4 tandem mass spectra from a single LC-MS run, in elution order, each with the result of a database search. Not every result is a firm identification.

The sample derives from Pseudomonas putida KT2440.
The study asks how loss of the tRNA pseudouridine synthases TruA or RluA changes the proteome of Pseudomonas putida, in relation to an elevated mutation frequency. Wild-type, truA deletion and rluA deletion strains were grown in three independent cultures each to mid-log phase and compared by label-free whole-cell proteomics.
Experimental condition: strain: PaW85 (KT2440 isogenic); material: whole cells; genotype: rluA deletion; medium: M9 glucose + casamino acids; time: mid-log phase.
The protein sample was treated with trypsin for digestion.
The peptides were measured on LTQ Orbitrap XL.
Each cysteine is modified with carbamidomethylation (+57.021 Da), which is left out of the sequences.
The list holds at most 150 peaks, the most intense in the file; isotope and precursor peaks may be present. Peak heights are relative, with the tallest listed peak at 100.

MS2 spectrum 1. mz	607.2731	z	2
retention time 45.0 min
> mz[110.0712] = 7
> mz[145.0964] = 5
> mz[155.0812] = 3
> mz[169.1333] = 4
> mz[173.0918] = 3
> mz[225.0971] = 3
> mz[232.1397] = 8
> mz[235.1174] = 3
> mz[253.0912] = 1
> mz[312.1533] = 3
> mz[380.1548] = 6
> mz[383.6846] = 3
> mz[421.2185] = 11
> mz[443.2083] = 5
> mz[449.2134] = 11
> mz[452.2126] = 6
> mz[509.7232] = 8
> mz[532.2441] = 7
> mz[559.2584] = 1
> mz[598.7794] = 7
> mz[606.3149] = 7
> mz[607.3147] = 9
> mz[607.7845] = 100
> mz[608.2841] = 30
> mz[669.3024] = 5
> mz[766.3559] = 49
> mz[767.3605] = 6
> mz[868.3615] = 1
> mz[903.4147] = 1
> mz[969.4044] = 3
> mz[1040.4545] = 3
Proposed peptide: ATATSQEDFDK selected as M+1 [85%]
Residues whose order the peaks leave open: A1-T2, S5-K11
Fragment matches:
145.0964: a2
155.0812: b2-18
173.0918: b2
1040.4545: y9
969.4044: y8
868.3615: y7

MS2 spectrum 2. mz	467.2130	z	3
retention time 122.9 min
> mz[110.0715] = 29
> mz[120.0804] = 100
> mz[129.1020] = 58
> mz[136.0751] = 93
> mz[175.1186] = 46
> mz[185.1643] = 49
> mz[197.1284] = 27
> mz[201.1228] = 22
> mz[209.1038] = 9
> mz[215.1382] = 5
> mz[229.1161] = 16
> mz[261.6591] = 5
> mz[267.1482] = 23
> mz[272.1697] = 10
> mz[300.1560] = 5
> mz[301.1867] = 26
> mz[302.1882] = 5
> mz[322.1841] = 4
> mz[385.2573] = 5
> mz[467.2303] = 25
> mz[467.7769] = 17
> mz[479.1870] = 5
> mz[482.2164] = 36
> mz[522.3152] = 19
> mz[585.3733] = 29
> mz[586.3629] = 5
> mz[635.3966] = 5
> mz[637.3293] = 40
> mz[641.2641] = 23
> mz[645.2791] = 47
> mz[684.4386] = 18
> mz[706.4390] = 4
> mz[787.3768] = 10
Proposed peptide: AHPDGYLYCFR selected as M+1 [99%]
Residues whose order the peaks leave open: A1-H2, P3-Y6
Fragment matches:
120.0804: F immonium
136.0751: Y immonium
645.2791: y4
175.1186: y1
482.2164: y3
110.0715: H immonium
641.2641: b6
209.1038: b2
322.1841: y2

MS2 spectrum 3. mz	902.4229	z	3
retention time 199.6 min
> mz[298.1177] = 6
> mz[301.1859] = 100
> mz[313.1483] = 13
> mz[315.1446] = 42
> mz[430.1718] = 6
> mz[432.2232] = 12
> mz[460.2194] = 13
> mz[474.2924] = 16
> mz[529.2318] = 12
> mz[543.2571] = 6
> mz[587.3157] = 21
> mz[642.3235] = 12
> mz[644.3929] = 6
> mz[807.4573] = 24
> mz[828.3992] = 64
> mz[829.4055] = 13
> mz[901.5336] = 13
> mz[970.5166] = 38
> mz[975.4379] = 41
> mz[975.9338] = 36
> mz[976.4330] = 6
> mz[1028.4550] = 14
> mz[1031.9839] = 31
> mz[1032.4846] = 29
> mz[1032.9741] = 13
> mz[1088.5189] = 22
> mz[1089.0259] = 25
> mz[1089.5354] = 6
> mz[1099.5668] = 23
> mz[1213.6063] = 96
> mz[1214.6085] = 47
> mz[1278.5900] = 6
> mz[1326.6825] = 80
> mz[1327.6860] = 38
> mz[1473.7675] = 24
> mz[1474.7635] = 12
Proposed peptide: VDWQLLSYGGAVHSFTDPNANMPGK selected as M+1 [85%]
Residues whose order the peaks leave open: V1-Q4, S7-H13, S14-D17, P18-N21, P23-K25
Fragment matches:
301.1859: y3
828.3992: y8
315.1446: int. WQ
975.4379: y19^2
975.9338: y19^2 M+1
1031.9839: y20^2
1032.4846: y20^2 M+1
1089.0259: y21^2 M+1
1088.5189: y21^2
829.4055: y8 M+1
529.2318: b4
642.3235: b5
432.2232: y4
430.1718: int. DWQ
976.4330: y19^2 M+2
1089.5354: y21^2 M+2
543.2571: int. DWQL
1278.5900: y12

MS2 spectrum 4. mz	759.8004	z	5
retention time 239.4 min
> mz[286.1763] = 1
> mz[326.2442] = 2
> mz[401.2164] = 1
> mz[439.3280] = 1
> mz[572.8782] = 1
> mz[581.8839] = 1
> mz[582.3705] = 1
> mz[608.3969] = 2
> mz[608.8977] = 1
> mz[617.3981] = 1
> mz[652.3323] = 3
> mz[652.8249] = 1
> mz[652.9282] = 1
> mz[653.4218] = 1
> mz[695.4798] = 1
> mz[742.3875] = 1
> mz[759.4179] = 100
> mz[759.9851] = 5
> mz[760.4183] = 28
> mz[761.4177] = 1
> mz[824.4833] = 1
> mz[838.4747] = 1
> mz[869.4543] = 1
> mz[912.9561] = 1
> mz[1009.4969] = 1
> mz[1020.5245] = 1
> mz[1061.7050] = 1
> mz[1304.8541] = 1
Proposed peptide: ILQQVAANVAADCLIATNTSSLSVTQLAASIEHPER selected as M+3 [60%]
Fragment matches:
1020.5245: y19^2
838.4747: b8
401.2164: y3
1009.4969: y9
582.3705: b5
869.4543: y16^2